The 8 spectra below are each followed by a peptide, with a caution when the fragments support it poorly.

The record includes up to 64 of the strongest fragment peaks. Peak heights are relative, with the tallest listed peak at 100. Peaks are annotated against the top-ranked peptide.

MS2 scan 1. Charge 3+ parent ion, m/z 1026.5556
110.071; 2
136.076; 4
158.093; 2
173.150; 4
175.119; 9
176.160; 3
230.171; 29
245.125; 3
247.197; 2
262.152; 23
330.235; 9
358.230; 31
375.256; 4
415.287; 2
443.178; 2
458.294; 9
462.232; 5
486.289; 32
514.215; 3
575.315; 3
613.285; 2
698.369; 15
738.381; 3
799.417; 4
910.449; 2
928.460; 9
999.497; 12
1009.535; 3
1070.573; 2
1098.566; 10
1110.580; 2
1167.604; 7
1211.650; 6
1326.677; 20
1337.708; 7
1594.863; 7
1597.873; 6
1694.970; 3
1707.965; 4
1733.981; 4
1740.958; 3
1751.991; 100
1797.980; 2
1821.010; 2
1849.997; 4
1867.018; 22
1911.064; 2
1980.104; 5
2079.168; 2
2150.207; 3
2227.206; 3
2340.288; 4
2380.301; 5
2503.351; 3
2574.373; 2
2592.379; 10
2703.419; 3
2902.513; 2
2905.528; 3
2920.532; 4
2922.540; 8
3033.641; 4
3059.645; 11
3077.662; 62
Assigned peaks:
175.119,y1 +R
262.152,y2 +S
462.232,y4 +AE
575.315,y5 +I
738.381,y6 +Y
1009.535,y9 +GTL
1110.580,y10 +T
1167.604,y11 +G
1337.708,y13 +GL
1694.970,y14 +K[+229.1629]
1751.991,y15 +G
1867.018,y16 +N[+0.9840]
1980.104,y17 +L
2079.168,y18 +V
2150.207,y19 +A
2380.301,y21 +TE
2592.379,y23 +PD
358.230,b1 +[+229.1629]-Q
486.289,b2 +Q
698.369,b4 +PD
799.417,b5 +T
928.460,b6 +E
999.497,b7 +A
1098.566,b8 +V
1211.650,b9 +L
1326.677,b10 +N[+0.9840]
1740.958,b12 +GK[+229.1629]
1797.980,b13 +G
1911.064,b14 +L
2227.206,b18
2340.288,b19 +L
2503.351,b20 +Y
158.093,y1-NH3
245.125,y2-NH3
1733.981,y15-H2O
1849.997,y16-NH3
2574.373,y23-H2O
2703.419,y24-NH3
910.449,b6-H2O
330.235,a1
458.294,a2
1070.573,a8
3077.662,p
415.287,int. GK[+229.1629]
443.178,int. PDTE
514.215,int. PDTEA
613.285,int. PDTEAV
136.076,immonium Y
230.171,whole tag
First choice: [+229.1629]-QQPDTEAVLN[+0.9840]GK[+229.1629]GLGTGTLYIAESR, 0.99

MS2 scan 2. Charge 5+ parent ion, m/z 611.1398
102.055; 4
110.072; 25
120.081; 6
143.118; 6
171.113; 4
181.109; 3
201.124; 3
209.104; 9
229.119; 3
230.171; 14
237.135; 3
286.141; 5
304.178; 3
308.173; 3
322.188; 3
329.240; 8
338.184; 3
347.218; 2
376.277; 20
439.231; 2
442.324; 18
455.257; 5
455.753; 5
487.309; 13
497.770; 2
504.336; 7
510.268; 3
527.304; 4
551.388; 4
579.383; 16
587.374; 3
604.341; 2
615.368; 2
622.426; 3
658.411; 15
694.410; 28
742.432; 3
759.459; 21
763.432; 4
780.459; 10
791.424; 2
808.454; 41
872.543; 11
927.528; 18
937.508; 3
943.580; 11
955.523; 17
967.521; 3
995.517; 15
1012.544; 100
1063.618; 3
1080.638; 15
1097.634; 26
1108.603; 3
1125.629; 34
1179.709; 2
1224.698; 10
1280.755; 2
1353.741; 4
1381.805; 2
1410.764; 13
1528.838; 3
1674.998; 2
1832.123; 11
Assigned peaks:
376.277,y1 +K[+229.1629]
504.336,y2 +Q
587.374,y3 +T[-18.0106]
658.411,y4 +A
759.459,y5 +T
872.543,y6 +I
943.580,y7 +A
1080.638,y8 +H
1179.709,y9 +V
1280.755,y10 +T
1381.805,y11 +T
1528.838,y12 +M[+15.9949]
329.240,b1 +[+229.1629]-V
442.324,b2 +I
579.383,b3 +H
694.410,b4 +D
808.454,b5 +N
955.523,b6 +F
1012.544,b7 +G
1125.629,b8 +I
1224.698,b9 +V
1353.741,b10 +E
1410.764,b11 +G
487.309,y2-NH3
742.432,y5-NH3
1063.618,y8-NH3
791.424,b5-NH3
937.508,b6-H2O
995.517,b7-NH3
497.770,b7-H2O(2+)
1108.603,b8-NH3
604.341,b9-NH3(2+)
551.388,a3
780.459,a5
927.528,a6
1097.634,a8
143.118,int. GI-CO
171.113,int. GI
181.109,int. HA-CO
201.124,int. TV
209.104,int. HA
229.119,int. VE
237.135,int. VH
286.141,int. VEG
308.173,int. VHA
322.188,int. HAI
338.184,int. TVH
439.231,int. TTVH
102.055,immonium E
110.072,immonium H
120.081,immonium F
230.171,whole tag
First choice: [+229.1629]-VIHDNFGIVEGLM[+15.9949]TTVHAITAT[-18.0106]QK[+229.1629], 0.90

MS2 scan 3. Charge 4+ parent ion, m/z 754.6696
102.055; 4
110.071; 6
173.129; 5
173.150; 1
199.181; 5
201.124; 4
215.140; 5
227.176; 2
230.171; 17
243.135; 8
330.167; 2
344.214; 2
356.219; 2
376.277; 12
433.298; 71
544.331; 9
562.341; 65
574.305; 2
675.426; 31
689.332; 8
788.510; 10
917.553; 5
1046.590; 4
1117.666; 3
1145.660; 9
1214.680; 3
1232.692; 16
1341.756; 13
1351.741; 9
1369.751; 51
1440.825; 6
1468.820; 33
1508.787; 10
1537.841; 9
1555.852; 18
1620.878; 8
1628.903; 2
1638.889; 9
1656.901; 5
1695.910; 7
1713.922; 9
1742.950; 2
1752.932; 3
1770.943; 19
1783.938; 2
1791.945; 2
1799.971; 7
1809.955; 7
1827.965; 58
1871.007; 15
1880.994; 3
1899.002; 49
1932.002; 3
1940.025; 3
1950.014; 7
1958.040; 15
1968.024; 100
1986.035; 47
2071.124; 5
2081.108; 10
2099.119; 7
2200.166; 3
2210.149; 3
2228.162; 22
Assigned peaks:
376.277,y1 +K[+229.1629]
433.298,y2 +G
562.341,y3 +E
675.426,y4 +L
788.510,y5 +L
917.553,y6 +E
1117.666,y8 +SL
1871.007,y17
344.214,b1 +[+229.1629]-N
574.305,b3 +TE
689.332,b4 +D
1046.590,b5 +K[+229.1629]
1145.660,b6 +V
1232.692,b7 +S
1369.751,b8 +H
1468.820,b9 +V
1555.852,b10 +S
1656.901,b11 +T
1713.922,b12 +G
1770.943,b13 +G
1827.965,b14 +G
1899.002,b15 +A
1986.035,b16 +S
2099.119,b17 +L
2228.162,b18 +E
544.331,y3-H2O
1341.756,y12-H2O
1628.903,y15-H2O
1214.680,b7-H2O
1351.741,b8-H2O
1537.841,b10-H2O
1638.889,b11-H2O
1695.910,b12-H2O
1752.932,b13-H2O
1809.955,b14-H2O
1880.994,b15-H2O
1968.024,b16-H2O
2081.108,b17-H2O
2210.149,b18-H2O
1440.825,a9
1742.950,a13
1799.971,a14
1958.040,a16
2071.124,a17
2200.166,a18
173.129,int. SL-CO
199.181,int. LL-CO
201.124,int. SL
215.140,int. LE-CO
227.176,int. LL
243.135,int. LE
330.167,int. SLE
356.219,int. LEL
102.055,immonium E
110.071,immonium H
230.171,whole tag
First choice: [+229.1629]-NTEDK[+229.1629]VSHVSTGGGASLELLEGK[+229.1629], 0.99

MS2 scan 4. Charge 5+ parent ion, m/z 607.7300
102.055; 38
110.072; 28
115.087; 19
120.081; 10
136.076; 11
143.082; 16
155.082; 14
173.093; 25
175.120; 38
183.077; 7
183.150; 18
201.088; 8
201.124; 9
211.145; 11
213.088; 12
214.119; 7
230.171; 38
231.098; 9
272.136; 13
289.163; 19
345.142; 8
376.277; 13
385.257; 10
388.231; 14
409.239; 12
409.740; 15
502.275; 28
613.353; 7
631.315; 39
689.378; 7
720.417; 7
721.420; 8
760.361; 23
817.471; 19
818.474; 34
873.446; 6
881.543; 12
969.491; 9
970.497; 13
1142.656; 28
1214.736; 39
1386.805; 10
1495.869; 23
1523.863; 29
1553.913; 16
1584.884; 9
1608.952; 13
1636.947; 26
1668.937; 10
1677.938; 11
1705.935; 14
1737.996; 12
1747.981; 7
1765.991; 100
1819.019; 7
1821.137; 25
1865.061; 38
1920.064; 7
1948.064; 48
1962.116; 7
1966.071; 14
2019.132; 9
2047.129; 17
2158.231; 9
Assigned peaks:
175.120,y1 +R
289.163,y2 +N
388.231,y3 +V
502.275,y4 +N
631.315,y5 +E
760.361,y6 +E
873.446,y7 +L
970.497,y8 +P
817.471,y17(3+)
201.088,b2 +EA
1966.071,b14
272.136,y2-NH3
183.077,b2-H2O
1705.935,b12-H2O
1819.019,b13-H2O
1948.064,b14-H2O
2047.129,b15-H2O
102.055,a1
173.093,a2
110.072,immonium H
230.171,whole tag
First choice: EAPDTAEK[+229.1629]AK[+229.1629]SHLEVPLEENVNR, 0.99

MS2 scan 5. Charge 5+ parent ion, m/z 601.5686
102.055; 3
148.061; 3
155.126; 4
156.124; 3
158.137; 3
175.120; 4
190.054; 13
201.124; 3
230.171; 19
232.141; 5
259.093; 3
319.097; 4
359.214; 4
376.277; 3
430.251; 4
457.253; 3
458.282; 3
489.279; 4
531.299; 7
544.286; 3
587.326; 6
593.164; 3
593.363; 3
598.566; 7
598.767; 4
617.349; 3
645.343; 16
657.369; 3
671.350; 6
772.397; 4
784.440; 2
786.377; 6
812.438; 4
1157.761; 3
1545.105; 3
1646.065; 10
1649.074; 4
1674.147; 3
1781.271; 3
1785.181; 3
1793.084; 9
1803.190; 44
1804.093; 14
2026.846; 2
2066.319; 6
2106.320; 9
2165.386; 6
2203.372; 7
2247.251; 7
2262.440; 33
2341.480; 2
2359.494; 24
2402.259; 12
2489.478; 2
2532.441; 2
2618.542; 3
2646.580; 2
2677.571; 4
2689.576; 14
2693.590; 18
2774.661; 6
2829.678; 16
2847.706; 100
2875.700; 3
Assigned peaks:
376.277,y1 +K[+229.1629]
1545.105,y5
1674.147,y6 +E
2066.319,y9 +IQE[+21.9819]
2165.386,y10 +V
2262.440,y11 +P
2359.494,y12 +P
359.214,b1 +[+229.1629]-E
430.251,b2 +A
531.299,b3 +T
645.343,b4 +N
2341.480,y12-H2O
617.349,a4
102.055,immonium E
230.171,whole tag
First choice: [+229.1629]-EATNPPVIQEEK[+229.1629]PK[+229.1629]K[+229.1629]K[+229.1629] + a sodium ion in place of a proton (+21.982 Da) (site open), 0.90

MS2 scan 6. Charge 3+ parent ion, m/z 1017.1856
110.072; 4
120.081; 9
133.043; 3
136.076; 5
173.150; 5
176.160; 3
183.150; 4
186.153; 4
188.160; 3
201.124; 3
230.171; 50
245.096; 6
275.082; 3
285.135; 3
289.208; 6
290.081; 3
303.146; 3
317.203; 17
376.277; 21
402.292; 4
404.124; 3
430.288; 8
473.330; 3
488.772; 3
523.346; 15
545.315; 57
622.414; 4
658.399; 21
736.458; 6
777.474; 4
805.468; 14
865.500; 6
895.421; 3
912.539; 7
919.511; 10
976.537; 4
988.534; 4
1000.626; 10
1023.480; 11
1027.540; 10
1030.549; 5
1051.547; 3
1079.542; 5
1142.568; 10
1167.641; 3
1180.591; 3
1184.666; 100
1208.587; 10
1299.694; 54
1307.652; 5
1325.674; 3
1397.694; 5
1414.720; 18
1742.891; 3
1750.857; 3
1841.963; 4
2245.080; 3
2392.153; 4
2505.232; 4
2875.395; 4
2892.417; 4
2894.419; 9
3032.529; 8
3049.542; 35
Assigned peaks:
376.277,y1 +K[+229.1629]
523.346,y2 +F
622.414,y3 +V
736.458,y4 +N
865.500,y5 +E
1184.666,y7 +YR
1299.694,y8 +D
1414.720,y9 +N[+0.9840]
1742.891,y12 +TNL
1841.963,y13 +V
2245.080,y16 +NC[+57.0215]E
2392.153,y17 +F
2505.232,y18 +L
317.203,b1 +[+229.1629]-S
430.288,b2 +L
545.315,b3 +D
658.399,b4 +L
805.468,b5 +F
919.511,b6 +N
1079.542,b7 +C[+57.0215]
1208.587,b8 +E
1307.652,b9 +V
1750.857,b13
1167.641,y7-NH3
1397.694,y9-NH3
289.208,a1
402.292,a2
777.474,a5
1051.547,a7
1180.591,a8
3049.542,p
201.124,int. VT
275.082,int. NC[+57.0215]
290.081,int. C[+57.0215]E
404.124,int. NC[+57.0215]E
120.081,immonium F
133.043,immonium C(cam)
136.076,immonium Y
230.171,whole tag
First choice: [+229.1629]-SLDLFNC[+57.0215]EVTNLN[+0.9840]DYRENVFK[+229.1629], 0.99

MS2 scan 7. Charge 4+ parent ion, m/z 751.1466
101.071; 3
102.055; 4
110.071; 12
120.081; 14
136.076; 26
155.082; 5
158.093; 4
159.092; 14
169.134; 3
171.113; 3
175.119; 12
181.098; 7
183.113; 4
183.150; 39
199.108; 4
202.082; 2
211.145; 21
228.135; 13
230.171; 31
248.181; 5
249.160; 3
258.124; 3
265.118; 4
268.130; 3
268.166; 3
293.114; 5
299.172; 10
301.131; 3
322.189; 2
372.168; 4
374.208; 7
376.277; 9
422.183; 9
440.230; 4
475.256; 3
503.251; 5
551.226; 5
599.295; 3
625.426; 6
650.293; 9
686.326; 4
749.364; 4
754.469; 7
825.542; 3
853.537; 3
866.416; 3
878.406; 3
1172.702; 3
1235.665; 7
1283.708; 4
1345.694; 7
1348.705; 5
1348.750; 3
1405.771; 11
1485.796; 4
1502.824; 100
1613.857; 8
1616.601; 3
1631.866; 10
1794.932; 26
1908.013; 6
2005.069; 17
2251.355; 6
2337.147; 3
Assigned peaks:
175.119,y1 +R
422.183,y3 +SC[+57.0215]
551.226,y4 +E
650.293,y5 +V
749.364,y6 +V
878.406,y7 +E
1235.665,y8 +K[+229.1629]
1348.750,y9 +L
1405.771,y10 +G
1502.824,y11 +P
1631.866,y12 +E
1794.932,y13 +Y
1908.013,y14 +I
2005.069,y15 +P
228.135,b2 +IN
299.172,b3 +A
599.295,b5 +WN
686.326,b6 +S
158.093,y1-NH3
1485.796,y11-NH3
1613.857,y12-H2O
866.416,b8-H2O
155.082,int. PG
171.113,int. GL
181.098,int. PT-H2O
183.150,int. LP-CO
199.108,int. PT
202.082,int. NS
211.145,int. LP
258.124,int. AW
265.118,int. YE-CO
268.166,int. PGL
293.114,int. YE
301.131,int. WN
372.168,int. NAW
374.208,int. PIY
503.251,int. PIYE
625.426,int. PGLK[+229.1629]
754.469,int. PGLK[+229.1629]E
853.537,int. PGLK[+229.1629]EV
102.055,immonium E
136.076,immonium Y
159.092,immonium W
230.171,whole tag
First choice: INAWNSPTLPIYEPGLK[+229.1629]EVVESC[+57.0215]R, 0.99

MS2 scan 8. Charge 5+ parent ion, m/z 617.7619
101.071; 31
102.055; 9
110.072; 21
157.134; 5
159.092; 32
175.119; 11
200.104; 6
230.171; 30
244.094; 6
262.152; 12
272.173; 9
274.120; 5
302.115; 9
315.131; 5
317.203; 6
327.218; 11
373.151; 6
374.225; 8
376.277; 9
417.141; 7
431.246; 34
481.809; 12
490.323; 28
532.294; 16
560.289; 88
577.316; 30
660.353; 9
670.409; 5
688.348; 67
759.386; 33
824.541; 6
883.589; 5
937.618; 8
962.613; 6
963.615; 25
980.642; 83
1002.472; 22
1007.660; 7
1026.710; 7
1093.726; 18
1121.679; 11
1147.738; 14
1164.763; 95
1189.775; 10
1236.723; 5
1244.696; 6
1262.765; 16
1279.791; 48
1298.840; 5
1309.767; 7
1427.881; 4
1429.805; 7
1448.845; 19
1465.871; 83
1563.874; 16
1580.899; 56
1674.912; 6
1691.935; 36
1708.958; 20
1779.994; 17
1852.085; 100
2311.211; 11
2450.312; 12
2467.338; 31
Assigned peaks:
376.277,y1 +K[+229.1629]
1121.679,y5
1429.805,y8 +GHN
1026.710,b5
1189.775,b6 +Y
1427.881,b8 +HT
101.071,immonium Q
102.055,immonium E
110.072,immonium H
230.171,whole tag
First choice: [+229.1629]-IVVQK[+229.1629]YHTIN[+0.9840]GHNC[+57.0215]EVK[+229.1629]K[+229.1629], 0.60; else [+229.1629]-IVVQK[+229.1629]YHTINGHN[+0.9840]C[+57.0215]EVK[+229.1629]K[+229.1629], 0.10
Localization is not certain.

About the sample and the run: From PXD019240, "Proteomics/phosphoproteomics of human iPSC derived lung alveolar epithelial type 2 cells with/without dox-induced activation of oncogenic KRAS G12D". The origin of the sample is Homo sapiens. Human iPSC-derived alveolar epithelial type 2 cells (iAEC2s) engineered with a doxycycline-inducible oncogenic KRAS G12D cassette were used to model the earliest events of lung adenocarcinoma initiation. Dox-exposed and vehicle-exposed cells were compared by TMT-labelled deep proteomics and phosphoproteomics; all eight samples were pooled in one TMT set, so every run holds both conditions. Proteolytic enzyme: trypsin. Acquired on Q Exactive HF-X. The peak lists were processed by MaxQuant, which moves fragments of known charge to their 1+ m/z.